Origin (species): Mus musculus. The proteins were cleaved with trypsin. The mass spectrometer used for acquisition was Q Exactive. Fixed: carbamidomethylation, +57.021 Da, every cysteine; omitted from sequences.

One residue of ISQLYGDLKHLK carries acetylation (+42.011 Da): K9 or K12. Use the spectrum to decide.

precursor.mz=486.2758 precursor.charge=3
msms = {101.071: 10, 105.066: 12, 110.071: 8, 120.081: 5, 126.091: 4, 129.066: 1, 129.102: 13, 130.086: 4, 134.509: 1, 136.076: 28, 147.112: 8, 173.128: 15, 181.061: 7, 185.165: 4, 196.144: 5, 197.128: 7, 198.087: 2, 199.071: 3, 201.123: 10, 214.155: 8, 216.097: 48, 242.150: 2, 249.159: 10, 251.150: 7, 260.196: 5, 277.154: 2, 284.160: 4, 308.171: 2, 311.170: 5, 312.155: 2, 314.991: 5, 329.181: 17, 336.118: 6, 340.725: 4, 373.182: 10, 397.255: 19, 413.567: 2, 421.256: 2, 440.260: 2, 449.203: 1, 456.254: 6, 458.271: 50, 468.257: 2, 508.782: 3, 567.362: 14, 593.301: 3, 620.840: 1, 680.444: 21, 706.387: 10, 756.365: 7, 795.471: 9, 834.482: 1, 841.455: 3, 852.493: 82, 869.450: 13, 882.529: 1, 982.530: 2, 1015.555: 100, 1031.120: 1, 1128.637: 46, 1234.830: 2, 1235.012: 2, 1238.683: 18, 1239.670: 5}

The residue carrying it is K9: ISQLYGDLK(+42.01)HLK. It is K9, and not K12, that fits y1+ at 147.112, y2+ at 260.196 and y3+ at 397.255.

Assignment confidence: 99%
Peak assignments: y1+ (147.112) | y2+ (260.196) | y3+ (397.255) | y4+ (567.362) | y5+ (680.444) | y5++ (340.725) | y6+ (795.471) | y7+ (852.493) | y8+ (1015.555) | y9+ (1128.637) | b2+ (201.123) | b3+ (329.181) | y1-H2O+ (129.102) | y1-NH3+ (130.086) | y7-H2O+ (834.482) | y10-H2O+ (1238.683) | y10-NH3+ (1239.670) | b3-H2O+ (311.170) | b3-NH3+ (312.155) | a2+ (173.128) | int(SQ-H2O) (198.087) | int(QL-CO) (214.155) | int(SQ) (216.097) | int(QL) (242.150) | int(LY-CO) (249.159) | int(HL) (251.150) | int(LY) (277.154) | int(K(+42.01)H) (308.171) | int(YGD) (336.118) | int(LK(+42.01)H) (421.256) | int(LYGD) (449.203) | imm Q (101.071) | imm H (110.071) | imm K(ac)-NH3 (126.091) | imm Y (136.076)